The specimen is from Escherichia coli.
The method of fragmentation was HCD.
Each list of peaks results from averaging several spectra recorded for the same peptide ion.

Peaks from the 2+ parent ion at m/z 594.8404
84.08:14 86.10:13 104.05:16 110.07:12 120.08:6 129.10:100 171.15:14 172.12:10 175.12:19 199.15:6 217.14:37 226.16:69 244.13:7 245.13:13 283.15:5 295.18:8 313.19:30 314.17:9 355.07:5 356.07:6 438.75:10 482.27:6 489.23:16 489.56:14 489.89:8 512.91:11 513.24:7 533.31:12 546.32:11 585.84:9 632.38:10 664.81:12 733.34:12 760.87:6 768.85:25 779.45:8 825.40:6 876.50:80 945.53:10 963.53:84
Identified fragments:
- 963.53: y9
- 876.50: y8
- 226.16: b2
- 217.14: int. PF-CO
- 313.19: b3
- 175.12: y1
- 84.08: imm(K-NH3)
- 245.13: int. PF
- 86.10: imm(L/I)
- 533.31: y5
- 546.32: y10^2+
- 438.75: y8^2+
- 945.53: y9-H2O
- 632.38: y6
- 585.84: p-H2O^2+
- 295.18: b3-H2O
- 779.45: y7
- 120.08: imm(F)
- 482.27: y9^2+
Candidates:
- PKSPFVTSGIR (confidence 0.99)
Modifications: none
Intensity explained: 59%
From protein: Serine hydroxymethyltransferase (glyA, P0A825)
Organism: Escherichia coli
Order not fixed by the main ion series: T7-I10